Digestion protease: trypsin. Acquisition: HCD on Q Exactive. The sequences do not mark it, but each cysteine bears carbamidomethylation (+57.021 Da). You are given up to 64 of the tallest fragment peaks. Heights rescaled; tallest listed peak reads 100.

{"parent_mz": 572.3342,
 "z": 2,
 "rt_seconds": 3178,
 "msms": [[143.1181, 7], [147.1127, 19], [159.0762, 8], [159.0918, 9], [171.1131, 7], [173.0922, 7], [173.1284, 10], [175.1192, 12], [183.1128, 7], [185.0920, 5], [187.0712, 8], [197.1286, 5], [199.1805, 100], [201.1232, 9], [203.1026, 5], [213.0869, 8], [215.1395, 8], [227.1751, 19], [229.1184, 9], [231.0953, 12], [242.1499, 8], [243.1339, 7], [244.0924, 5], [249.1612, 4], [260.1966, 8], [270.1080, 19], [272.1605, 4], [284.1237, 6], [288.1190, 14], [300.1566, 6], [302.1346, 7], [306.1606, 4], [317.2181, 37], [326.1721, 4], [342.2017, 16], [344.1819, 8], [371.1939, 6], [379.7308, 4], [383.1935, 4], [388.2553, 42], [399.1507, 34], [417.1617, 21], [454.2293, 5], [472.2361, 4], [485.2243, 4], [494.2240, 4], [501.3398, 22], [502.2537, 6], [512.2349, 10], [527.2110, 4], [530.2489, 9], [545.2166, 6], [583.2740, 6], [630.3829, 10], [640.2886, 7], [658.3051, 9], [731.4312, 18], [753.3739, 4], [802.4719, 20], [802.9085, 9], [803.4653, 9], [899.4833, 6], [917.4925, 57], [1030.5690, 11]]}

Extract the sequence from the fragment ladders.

From precursor m/z 572.3342 and charge 2+, the neutral mass comes to 1142.654 Da.

y ions in order from the C-terminus, measured from water plus a proton (19.018):
y1 147.1127: +128.0949 = K
y2 260.1966: +113.0839 = L/I
y3 317.2181: +57.0215 = G
y4 388.2553: +71.0372 = A
y5 501.3398: +113.0845 = L/I
y6 630.3829: +129.0431 = E
y7 731.4312: +101.0483 = T
y8 802.4719: +71.0407 = A
y9 917.4925: +115.0206 = D
y10 1030.5690: +113.0765 = L/I
How far from the last y ion to MH+? 113.09 = L/I

b ions in order from the N-terminus, measured from a proton (1.007):
b2 227.1751: +226.1678 = tentatively L/I + L/I
b3 342.2017: +115.0266 = D

Peptide: LLDATEIAGLK | calculated mass: 1142.655 Da. The mass differences alone cannot distinguish L from I.

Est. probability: 0.99
Labelled peaks: 143.1181: int. GL-CO, 147.1127: y1, 159.0762: int. DA-CO, 171.1131: int. GL, 173.0922: int. AT, 187.0712: int. DA, 199.1805: a2, 201.1232: int. LD-CO, 203.1026: int. TE-CO, 213.0869: int. TE-H2O, 215.1395: int. EI-CO, 227.1751: b2, 229.1184: int. LD, 231.0953: int. TE, 242.1499: int. IAG, 243.1339: int. EI, 260.1966: y2, 270.1080: int. DAT-H2O, 284.1237: int. ATE-H2O, 288.1190: int. DAT, 300.1566: int. LDA, 302.1346: int. ATE, 317.2181: y3, 326.1721: int. TEI-H2O, 342.2017: b3, 344.1819: int. TEI, 371.1939: int. EIAG, 388.2553: y4, 417.1617: int. DATE, 501.3398: y5, 630.3829: y6, 731.4312: y7, 802.4719: y8, 899.4833: y9-H2O, 917.4925: y9, 1030.5690: y10